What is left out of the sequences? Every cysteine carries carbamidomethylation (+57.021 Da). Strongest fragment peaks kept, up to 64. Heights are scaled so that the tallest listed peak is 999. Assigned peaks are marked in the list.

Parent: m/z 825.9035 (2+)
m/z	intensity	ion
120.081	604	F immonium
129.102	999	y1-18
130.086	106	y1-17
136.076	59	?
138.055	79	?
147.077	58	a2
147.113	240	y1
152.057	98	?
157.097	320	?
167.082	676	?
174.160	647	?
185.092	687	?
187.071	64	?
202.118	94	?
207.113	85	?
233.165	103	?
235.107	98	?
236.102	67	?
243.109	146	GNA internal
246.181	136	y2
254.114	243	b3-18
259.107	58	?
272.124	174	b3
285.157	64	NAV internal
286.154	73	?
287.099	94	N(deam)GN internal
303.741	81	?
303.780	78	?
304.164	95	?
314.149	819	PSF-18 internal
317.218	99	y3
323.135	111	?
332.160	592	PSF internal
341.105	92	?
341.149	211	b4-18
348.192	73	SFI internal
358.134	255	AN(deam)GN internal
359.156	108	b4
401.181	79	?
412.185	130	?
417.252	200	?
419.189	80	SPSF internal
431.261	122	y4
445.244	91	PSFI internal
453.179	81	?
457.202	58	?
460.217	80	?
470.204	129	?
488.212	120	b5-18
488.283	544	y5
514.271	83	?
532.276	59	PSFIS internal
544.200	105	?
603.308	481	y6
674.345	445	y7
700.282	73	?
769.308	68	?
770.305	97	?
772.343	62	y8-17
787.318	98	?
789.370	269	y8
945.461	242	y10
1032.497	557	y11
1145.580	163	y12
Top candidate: SSPSFISGVDAN(deam)GNAVK
Confidence in the match: 98%
PTMs: deamidation on N12
Monoisotopic mass: 1649.7897 Da
Precursor error: +1.7 ppm
Intensity explained: 63%
Backbone bonds with an ion: 13 of 16
Source protein: Uncharacterized protein (Dmel\CG14961, Q9VZQ7)
Species: Drosophila melanogaster

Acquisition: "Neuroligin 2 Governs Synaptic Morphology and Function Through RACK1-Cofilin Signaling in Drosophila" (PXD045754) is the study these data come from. The sample analysed here came from Drosophila melanogaster. Pull-down of protein complexes from Drosophila adult head lysates with GFP-Trap agarose or GST antibody plus Protein A/G agarose; trypsin digestion; LC-MS/MS on Q Exactive; searched against UniProt Drosophila proteins. Conditions of this sample: extract: affinity pull-down. The proteins had been digested by trypsin. Run on Q Exactive, fragmented with HCD.